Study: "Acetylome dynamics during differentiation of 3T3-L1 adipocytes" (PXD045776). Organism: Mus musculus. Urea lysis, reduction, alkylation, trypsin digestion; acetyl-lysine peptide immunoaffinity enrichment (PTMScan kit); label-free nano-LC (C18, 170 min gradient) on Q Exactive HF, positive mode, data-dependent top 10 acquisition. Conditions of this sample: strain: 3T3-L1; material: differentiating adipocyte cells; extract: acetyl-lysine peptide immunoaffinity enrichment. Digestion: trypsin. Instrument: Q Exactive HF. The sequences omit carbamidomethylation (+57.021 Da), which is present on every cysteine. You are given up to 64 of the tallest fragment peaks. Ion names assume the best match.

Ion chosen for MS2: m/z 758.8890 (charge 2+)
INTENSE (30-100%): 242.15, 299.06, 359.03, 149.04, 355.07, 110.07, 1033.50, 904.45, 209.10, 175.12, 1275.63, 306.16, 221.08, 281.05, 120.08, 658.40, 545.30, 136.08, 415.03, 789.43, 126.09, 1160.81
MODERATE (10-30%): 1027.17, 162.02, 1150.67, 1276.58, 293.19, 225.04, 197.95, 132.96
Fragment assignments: y1 +R at 175.12; y4 +AK(+42.01)E at 545.30; y5 +L at 658.40; y6 +M at 789.43; y7 +D at 904.45; y8 +E at 1033.50; y10 +EL at 1275.63; b2 +IQ at 242.15; immonium K(ac)-NH3 at 126.09
Proposed sequence: IQELEDMLAK(+42.01)ER
Confidence: 0.99
PTMs: acetylation on K10; Precursor mass error: +2.1 ppm; Cleavages seen: 7 of 11; Organism: Mus musculus; Residues the ladder does not order: I1-Q2, E3-L4, A9-E11